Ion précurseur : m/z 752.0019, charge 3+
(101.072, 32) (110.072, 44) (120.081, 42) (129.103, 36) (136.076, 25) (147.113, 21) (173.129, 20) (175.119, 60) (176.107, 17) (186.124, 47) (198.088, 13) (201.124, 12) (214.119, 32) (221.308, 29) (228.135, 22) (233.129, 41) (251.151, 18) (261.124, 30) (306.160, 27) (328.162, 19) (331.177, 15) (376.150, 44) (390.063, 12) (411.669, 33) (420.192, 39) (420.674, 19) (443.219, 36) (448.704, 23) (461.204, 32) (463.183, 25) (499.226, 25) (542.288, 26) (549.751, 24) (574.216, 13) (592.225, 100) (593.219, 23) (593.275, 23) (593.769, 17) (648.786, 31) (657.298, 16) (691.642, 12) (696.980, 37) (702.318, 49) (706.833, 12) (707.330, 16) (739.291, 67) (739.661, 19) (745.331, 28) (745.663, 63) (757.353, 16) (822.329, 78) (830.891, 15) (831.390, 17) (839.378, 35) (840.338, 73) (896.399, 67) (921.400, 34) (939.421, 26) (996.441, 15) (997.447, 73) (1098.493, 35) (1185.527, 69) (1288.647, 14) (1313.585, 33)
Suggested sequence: RYGDGGSTFQSTTGHC(cam)VHMR
Match confidence: 0.99
Other contenders: none in contention
Molecular formula: C92H140N32O31S2 | Theoretical neutral mass: 2252.9804 Da | Error: +1.6 ppm | Explained intensity: 39% | From protein: Heterogeneous nuclear ribonucleoprotein H (HNRNPH1, P31943) | Residues whose order the peaks leave open: R1-F9
Peak annotations:
175.119 → y1
306.160 → y2
443.219 → y3
542.288 → y4
702.318 → y5
839.378 → y6
420.192 → y6++
896.399 → y7
448.704 → y7++
997.447 → y8
499.226 → y8++
1098.493 → y9
549.751 → y9++
1185.527 → y10
1313.585 → y11
657.298 → y11++
648.786 → y11-NH3++
101.072 → imm. Q
110.072 → imm. H
120.081 → imm. F
136.076 → imm. Y

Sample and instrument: The sample comes from Homo sapiens. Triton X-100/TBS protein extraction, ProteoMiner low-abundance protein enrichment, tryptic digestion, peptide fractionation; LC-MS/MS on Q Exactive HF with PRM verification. Note that fragmentation was by HCD.